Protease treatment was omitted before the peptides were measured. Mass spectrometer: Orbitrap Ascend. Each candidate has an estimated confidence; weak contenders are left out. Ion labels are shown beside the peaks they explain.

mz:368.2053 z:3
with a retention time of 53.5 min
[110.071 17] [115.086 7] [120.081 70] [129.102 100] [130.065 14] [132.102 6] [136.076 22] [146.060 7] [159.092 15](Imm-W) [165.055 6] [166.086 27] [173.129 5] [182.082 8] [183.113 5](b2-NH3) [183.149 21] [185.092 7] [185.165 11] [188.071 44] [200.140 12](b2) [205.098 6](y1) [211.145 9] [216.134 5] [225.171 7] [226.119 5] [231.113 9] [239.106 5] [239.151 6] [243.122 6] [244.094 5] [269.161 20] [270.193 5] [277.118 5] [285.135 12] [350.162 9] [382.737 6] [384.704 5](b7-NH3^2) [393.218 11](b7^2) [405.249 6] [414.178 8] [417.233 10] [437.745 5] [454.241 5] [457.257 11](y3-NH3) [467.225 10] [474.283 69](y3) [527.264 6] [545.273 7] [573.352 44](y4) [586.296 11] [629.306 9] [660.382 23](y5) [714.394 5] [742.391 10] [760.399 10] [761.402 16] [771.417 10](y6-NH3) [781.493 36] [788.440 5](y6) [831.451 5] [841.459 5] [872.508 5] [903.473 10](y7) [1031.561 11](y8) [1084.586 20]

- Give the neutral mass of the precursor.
  The expression (m/z − 1.00728) × 3 evaluates to 1101.594 Da.

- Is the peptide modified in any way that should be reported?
  Negative.

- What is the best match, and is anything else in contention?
  AKDQSVRIW
Assignment confidence: near certain
Alternatives: none in contention

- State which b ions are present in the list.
  b2 and b7.

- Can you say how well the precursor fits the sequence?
  Expected m/z 368.2050; deviation +0.9 ppm.

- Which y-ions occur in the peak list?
  y1, y3, y4, y5, y6, y7 and y8.